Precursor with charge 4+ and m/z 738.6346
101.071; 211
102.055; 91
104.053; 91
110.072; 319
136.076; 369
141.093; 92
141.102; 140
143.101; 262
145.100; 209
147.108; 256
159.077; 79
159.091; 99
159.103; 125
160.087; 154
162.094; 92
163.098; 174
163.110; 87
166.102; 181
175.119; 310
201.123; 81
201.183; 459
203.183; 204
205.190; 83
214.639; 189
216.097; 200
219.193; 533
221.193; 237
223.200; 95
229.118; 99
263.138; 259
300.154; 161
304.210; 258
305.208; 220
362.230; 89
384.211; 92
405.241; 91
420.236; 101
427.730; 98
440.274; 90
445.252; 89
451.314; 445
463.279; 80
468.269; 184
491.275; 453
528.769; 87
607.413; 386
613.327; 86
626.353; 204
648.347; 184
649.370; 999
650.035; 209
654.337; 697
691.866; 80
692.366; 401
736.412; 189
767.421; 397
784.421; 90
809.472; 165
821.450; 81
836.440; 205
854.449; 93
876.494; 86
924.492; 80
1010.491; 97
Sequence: (itraq8)-GEYLSSSQLDALSAMVADSN(deam)K(itraq8)R, confident
Precursor mass error: -2.5 ppm; Share of listed intensity explained: 41%; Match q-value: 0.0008; Source protein: Phycocyanin beta subunit (cpcB1, B0JHB5); Position in protein: 16-37; Taxon: Microcystis aeruginosa
Peak labels:
101.071; 211 "immonium Q"
102.055; 91 "immonium E"
104.053; 91 "immonium M"
110.072; 319 "n/a"
136.076; 369 "immonium Y"
141.093; 92 "n/a"
141.102; 140 "n/a"
143.101; 262 "n/a"
145.100; 209 "n/a"
147.108; 256 "n/a"
159.077; 79 "n/a"
159.091; 99 "n/a"
159.103; 125 "n/a"
160.087; 154 "n/a"
162.094; 92 "n/a"
163.098; 174 "n/a"
163.110; 87 "n/a"
166.102; 181 "n/a"
175.119; 310 "y1"
201.123; 81 "n/a"
201.183; 459 "n/a"
203.183; 204 "n/a"
205.190; 83 "n/a"
214.639; 189 "n/a"
216.097; 200 "n/a"
219.193; 533 "n/a"
221.193; 237 "n/a"
223.200; 95 "n/a"
229.118; 99 "n/a"
263.138; 259 "n/a"
300.154; 161 "LDA internal"
304.210; 258 "y2++"
305.208; 220 "intact tag"
362.230; 89 "b1"
384.211; 92 "n/a"
405.241; 91 "y4++"
420.236; 101 "n/a"
427.730; 98 "n/a"
440.274; 90 "n/a"
445.252; 89 "n/a"
451.314; 445 "n/a"
463.279; 80 "a2"
468.269; 184 "n/a"
491.275; 453 "b2"
528.769; 87 "n/a"
607.413; 386 "y2"
613.327; 86 "y8++"
626.353; 204 "a3"
648.347; 184 "n/a"
649.370; 999 "n/a"
650.035; 209 "n/a"
654.337; 697 "b3"
691.866; 80 "n/a"
692.366; 401 "y10++"
736.412; 189 "n/a"
767.421; 397 "b4"
784.421; 90 "y12++"
809.472; 165 "y4"
821.450; 81 "n/a"
836.440; 205 "b5-H2O"
854.449; 93 "b5"
876.494; 86 "n/a"
924.492; 80 "y5"
1010.491; 97 "b7-H2O"

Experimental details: The sample originates from Microcystis aeruginosa. Recorded for this sample: strain: FACHB-905; material: cells; medium: BG-11 with varied phosphorus; time: 7 days; mixed conditions: phosphorus 5.4 mg/L (2 replicates), 0.054 mg/L (3 replicates), 0 mg/L (3 replicates); fraction: SCX fraction 10. The proteins were cleaved with trypsin. For these measurements the instrument was Q Exactive HF and fragmentation was done by HCD.